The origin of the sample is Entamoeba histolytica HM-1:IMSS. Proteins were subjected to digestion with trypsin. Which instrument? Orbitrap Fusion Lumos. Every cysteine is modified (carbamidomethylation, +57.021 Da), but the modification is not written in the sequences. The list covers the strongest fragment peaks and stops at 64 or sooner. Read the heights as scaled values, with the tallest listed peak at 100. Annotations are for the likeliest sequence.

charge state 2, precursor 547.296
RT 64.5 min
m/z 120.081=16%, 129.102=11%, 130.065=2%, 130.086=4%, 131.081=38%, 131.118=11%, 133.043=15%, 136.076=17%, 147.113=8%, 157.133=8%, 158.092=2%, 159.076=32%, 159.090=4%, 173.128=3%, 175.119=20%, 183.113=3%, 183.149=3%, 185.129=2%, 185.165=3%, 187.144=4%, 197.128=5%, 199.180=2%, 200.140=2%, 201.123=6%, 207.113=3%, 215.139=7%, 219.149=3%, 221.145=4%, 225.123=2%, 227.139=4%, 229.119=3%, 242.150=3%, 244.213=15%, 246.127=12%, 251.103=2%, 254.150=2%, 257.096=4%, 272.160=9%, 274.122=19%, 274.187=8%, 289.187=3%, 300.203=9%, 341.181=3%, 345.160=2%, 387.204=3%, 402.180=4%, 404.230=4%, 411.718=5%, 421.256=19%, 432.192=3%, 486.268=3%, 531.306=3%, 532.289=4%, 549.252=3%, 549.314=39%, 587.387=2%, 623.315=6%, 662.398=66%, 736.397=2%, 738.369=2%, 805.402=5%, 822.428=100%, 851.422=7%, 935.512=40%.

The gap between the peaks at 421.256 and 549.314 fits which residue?
The gap amounts to 128.058; the matching residue is glutamine (Q) at residue mass 128.059.

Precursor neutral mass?
Applying (m/z − 1.00728) × 2 yields 1092.577 Da.

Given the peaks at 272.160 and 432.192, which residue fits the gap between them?
The two peaks differ by 160.032; this matches cysteine (C) with carbamidomethylation, residue mass 160.031.

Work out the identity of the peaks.
| m/z | ion |
|---|---|
| 120.08 | Imm-F |
| 131.08 | a2 |
| 133.04 | Imm-C(cam) |
| 157.13 | internal AL-CO |
| 158.09 | y1-NH3 |
| 159.08 | b2 |
| 175.12 | y1 |
| 185.13 | internal AL |
| 242.15 | internal LQ |
| 246.13 | internal LC-CO |
| 254.15 | b3-H2O |
| 272.16 | b3 |
| 274.12 | internal LC |
| 274.19 | y2 |
| 345.16 | internal ALC |
| 387.20 | internal LCL |
| 402.18 | internal CLQ |
| 404.23 | y3-NH3 |
| 411.72 | y6^2 |
| 421.26 | y3 |
| 432.19 | b4 |
| 531.31 | y4-H2O |
| 532.29 | y4-NH3 |
| 549.25 | internal CLQF |
| 549.31 | y4 |
| 662.40 | y5 |
| 805.40 | y6-NH3 |
| 822.43 | y6 |
| 935.51 | y7 |

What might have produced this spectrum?
SALCLQFVR, probability 99%

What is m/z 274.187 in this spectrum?
Ion y2 is the peak at m/z 274.187: the last 2 residues (VR), charge 1+.